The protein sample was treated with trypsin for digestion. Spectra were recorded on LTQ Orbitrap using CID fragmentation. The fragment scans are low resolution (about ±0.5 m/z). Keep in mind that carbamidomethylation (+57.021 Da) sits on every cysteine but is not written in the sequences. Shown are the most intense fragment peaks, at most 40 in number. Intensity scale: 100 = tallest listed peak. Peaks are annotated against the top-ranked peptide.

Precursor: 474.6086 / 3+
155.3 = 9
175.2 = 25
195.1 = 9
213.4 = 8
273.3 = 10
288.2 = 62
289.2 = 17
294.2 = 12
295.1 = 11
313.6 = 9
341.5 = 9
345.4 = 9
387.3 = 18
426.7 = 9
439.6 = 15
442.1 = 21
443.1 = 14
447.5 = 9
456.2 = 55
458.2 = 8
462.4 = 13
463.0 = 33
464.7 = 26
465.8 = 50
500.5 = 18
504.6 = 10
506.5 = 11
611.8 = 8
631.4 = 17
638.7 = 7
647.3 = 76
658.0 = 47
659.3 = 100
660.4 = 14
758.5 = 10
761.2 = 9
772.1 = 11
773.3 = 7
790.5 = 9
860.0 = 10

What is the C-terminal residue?
R (arginine).

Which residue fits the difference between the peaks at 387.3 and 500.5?
The match is leucine or isoleucine (L/I): gap 113.2, residue mass 113.1.

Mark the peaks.
- 175.2: y1
- 294.2: y5²⁺
- 387.3: y3
- 465.8: y9²⁺
- 500.5: y4
- 611.8: y11²⁺
- 647.3: y12²⁺

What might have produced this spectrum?
KAYETGKGSIIVR (0.99)

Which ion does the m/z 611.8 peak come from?
At m/z 611.8: y11²⁺, corresponding to the last 11 residues (YETGKGSIIVR), charge 2+.

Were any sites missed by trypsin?
Uncut after K1 and K7; total 2.

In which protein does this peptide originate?
DNA gyrase subunit A (gyrA, A0A2T5IIJ2), residues 236 to 248.